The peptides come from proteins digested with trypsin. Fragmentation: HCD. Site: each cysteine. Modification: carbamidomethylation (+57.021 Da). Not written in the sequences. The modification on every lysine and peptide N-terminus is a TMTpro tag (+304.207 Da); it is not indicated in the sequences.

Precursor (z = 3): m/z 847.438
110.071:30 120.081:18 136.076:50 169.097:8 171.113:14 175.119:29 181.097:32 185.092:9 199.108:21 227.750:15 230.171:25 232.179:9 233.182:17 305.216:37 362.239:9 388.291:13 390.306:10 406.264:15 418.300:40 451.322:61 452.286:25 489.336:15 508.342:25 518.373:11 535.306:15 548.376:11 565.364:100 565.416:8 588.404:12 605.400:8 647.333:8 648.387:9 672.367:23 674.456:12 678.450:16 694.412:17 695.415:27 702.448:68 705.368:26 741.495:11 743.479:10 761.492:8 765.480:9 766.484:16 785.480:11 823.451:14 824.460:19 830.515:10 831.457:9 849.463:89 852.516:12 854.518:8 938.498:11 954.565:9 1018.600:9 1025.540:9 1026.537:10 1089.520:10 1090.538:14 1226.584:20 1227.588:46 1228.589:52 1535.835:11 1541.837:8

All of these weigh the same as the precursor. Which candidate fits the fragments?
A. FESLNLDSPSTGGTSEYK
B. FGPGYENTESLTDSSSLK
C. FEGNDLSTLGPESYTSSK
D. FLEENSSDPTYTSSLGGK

It's D: FLEENSSDPTYTSSLGGK.

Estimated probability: 0.99
Marked peaks:
m/z 451.322: y1
m/z 508.342: y2
m/z 678.450: y4
m/z 765.480: y5
m/z 852.516: y6
m/z 452.286: b1
m/z 565.364: b2
m/z 694.412: b3
m/z 823.451: b4
m/z 1226.584: b8
m/z 120.081: imm(F)
m/z 136.076: imm(Y)
m/z 305.216: tag ion